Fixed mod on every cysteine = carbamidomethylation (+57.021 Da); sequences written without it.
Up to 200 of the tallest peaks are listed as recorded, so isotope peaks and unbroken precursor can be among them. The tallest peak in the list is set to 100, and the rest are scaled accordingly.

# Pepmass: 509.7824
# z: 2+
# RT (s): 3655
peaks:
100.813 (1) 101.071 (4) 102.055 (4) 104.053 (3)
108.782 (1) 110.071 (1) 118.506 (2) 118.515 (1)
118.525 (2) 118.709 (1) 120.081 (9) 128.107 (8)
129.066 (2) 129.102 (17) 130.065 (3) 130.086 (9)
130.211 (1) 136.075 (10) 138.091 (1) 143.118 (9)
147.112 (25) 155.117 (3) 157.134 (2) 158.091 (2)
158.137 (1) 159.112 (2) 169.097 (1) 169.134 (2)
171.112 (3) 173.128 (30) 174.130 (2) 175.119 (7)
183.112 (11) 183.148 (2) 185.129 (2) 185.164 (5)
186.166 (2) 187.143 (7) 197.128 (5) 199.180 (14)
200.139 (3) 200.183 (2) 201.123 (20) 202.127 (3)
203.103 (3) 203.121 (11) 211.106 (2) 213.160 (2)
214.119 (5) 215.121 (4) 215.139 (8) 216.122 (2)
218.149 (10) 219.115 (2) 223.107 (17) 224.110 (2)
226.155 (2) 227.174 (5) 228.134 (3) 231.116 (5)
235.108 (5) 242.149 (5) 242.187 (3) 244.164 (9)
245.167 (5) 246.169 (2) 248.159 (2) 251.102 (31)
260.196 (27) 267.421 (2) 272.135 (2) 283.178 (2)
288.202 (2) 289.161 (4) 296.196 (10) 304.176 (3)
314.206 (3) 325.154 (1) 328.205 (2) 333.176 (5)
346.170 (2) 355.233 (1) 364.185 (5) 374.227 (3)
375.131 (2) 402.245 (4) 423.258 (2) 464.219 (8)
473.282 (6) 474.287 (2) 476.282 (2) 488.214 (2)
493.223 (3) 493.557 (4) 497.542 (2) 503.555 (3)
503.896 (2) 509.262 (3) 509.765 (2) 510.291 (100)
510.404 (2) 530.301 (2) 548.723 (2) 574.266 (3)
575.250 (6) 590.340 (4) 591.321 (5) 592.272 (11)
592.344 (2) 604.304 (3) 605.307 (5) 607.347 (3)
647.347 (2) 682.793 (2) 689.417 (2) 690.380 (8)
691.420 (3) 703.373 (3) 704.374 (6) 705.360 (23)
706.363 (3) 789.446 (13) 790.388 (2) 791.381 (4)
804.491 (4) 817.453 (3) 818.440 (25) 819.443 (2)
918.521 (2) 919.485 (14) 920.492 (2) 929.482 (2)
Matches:
* VTLLQMDAK [near certain, 99%]
PTMs: none
Calculated monoisotopic mass: 1017.5529 Da
Precursor mass error: -2.6 ppm
Explained intensity: 33%
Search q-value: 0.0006
Measured neutral mass: 1017.550 Da
Stretches of unproven order: none
Ion assignments: y1 at 147.11, y2 at 218.15, y3 at 333.18, y4 at 464.22, y5 at 592.27, y6 at 705.36, y7 at 818.44, y8 at 919.49, b2 at 201.12, b3 at 314.21, y1-H2O at 129.10, y1-NH3 at 130.09, y2-H2O at 200.14, y5-H2O at 574.27, y5-NH3 at 575.25, b2-H2O at 183.11, b3-H2O at 296.20, a2 at 173.13, internal LLQ at 355.23, internal QMD at 375.13, internal LQMD at 488.21, imm(Q) at 101.07, imm(M) at 104.05, a2 13C at 174.13, b2 13C at 202.13, y6 13C at 706.36, y7 13C at 819.44, y8 13C at 920.49

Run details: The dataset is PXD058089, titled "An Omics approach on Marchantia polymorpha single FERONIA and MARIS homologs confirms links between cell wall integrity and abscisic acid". The sample was sourced from Marchantia polymorpha. The sample: run type: fraction series; material: thallus with rhizoids; pooled conditions: Tak-1, Tak-2, Mpfer-1, Mpmri-1; extract: strong cation exchange fractionation; fraction: SCX fraction 5. Digestion of the proteins employed trypsin. Fragment spectra were generated by HCD and measured on Q Exactive Plus.